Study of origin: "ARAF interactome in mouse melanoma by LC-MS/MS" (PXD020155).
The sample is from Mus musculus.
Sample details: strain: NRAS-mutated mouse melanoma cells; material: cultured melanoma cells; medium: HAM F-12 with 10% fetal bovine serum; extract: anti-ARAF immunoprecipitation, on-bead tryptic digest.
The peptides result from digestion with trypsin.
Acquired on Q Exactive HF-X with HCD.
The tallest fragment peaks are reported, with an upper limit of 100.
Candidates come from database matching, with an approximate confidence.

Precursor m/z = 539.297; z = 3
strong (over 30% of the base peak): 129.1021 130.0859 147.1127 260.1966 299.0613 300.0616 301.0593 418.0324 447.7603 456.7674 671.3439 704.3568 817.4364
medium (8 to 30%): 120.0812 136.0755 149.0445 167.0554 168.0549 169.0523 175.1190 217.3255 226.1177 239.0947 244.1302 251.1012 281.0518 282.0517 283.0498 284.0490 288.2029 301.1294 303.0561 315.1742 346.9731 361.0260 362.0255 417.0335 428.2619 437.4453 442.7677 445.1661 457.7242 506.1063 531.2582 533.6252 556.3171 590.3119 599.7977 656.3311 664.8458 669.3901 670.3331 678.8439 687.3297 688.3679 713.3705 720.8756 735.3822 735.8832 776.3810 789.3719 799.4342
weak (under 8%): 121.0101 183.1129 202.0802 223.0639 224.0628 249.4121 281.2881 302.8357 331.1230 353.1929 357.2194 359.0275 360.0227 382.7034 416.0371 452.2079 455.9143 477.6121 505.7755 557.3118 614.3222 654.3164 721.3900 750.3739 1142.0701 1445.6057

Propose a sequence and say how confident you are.
ASRIQDKLNSNELK (confidence 0.99)

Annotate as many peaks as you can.
* 129.10 = y_1-18
* 671.34 = b_6
* 704.36 = y_6
* 147.11 = y_1
* 817.44 = y_7
* 260.20 = y_2
* 447.76 = b_8-18(2+)
* 130.09 = y_1-17
* 456.77 = b_8(2+)
* 799.43 = b_7
* 678.84 = b_12(2+)
* 556.32 = b_5
* 590.31 = y_5
* 670.33 = b_12-17(2+)
* 315.17 = b_3
* 533.63 = precursor-17(3+)
* 687.33 = y_6-17
* 428.26 = b_4
* 445.17 = NSNE internal
* 735.88 = b_13(2+)+i
* 735.38 = b_13(2+)
* 614.32 = b_11(2+)
* 557.31 = b_10(2+)
* 654.32 = b_6-17
* 331.12 = SNE internal

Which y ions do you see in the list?
y1, y2, y5, y6 and y7.

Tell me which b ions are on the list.
b3, b4, b5, b6, b7, b8, b10, b11, b12 and b13.